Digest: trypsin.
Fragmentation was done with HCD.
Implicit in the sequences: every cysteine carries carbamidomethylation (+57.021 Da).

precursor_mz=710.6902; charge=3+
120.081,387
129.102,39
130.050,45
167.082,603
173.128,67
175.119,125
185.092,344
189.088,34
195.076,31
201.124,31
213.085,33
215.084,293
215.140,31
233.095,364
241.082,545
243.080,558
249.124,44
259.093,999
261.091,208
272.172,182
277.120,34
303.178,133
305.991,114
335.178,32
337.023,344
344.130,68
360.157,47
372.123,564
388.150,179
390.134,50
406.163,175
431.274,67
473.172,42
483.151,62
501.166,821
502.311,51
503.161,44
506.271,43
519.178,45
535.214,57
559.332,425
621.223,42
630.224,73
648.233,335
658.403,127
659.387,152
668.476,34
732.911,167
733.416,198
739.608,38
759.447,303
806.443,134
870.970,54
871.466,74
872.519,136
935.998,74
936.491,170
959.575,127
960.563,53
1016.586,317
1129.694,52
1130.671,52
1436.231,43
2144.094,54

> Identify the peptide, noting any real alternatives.
#1 EMEEFFSTLGSLTVGAKGAR | 99%

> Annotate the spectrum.
120.081 = imm F, 173.128 = int SL-CO, 175.119 = y1, 189.088 = int ST, 201.124 = int SL, 215.140 = int TL, 233.095 = a2, 241.082 = int EE-H2O, 243.080 = b2-H2O, 249.124 = int EF-CO, 259.093 = int EE, 261.091 = b2, 277.120 = int EF, 303.178 = y3, 372.123 = b3-H2O, 388.150 = int EEF-H2O, 390.134 = b3, 406.163 = int EEF, 431.274 = y4, 501.166 = b4-H2O, 502.311 = y5, 519.178 = b4, 559.332 = y6, 648.233 = b5-H2O, 658.403 = y7, 659.387 = y14 2+, 732.911 = y15 2+, 733.416 = y15 2+ 13C, 759.447 = y8, 806.443 = y16 2+, 870.970 = y17 2+, 871.466 = y17 2+ 13C, 959.575 = y10, 1016.586 = y11

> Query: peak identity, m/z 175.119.
What appears at m/z 175.119 is y1, namely the last residue (R), charge 1+.

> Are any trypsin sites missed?
It contains 1, located after K17.

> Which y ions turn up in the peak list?
y1, y3, y4, y5, y6, y7, y8, y10, y11, y14, y15, y16 and y17.